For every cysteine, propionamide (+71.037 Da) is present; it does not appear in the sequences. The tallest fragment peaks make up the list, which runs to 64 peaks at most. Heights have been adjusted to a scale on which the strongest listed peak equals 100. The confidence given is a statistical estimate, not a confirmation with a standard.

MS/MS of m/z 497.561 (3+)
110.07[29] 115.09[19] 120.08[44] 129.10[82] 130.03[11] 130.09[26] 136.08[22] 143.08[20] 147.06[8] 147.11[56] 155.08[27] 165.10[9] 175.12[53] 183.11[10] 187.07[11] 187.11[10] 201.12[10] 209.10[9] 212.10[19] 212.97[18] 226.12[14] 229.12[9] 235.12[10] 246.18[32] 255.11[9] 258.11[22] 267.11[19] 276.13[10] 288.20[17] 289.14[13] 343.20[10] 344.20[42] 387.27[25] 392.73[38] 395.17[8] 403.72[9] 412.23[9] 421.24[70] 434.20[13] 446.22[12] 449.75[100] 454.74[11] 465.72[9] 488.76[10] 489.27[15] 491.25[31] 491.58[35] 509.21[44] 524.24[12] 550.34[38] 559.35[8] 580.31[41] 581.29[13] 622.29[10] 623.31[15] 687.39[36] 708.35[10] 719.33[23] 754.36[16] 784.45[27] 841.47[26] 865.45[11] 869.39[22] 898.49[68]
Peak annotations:
ion	m/z
y1 +K	147.11
y2 +V	246.18
y6	580.31
y7 +C	754.36
y8 +D	869.39
b2 +HE	267.11
b3 +Q	395.17
b4 +N	509.21
b4 2+	255.11
b5 +I	622.29
y1-H2O	129.10
y1-NH3	130.09
H immonium	110.07
Y immonium	136.08
Potential peptides:
1. HEQNIDCGGGYVK, almost certain, 99%
PTMs: only the fixed ones
Molecular formula: C62H95N19O22S
Monoisotopic mass: 1489.6620 Da
Source protein: Calreticulin (CALR, P52193)
Measured neutral mass: 1489.661 Da

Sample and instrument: This sample is of Bos taurus origin. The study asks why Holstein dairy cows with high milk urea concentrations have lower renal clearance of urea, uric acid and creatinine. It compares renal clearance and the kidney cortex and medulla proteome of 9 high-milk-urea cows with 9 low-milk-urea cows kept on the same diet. The sample: strain: German Holstein; material: kidney cortex and medulla; medium: total mixed ration, 15% crude protein. Proteins were proteolysed with trypsin. Measurements were performed with Q Exactive HF as the instrument.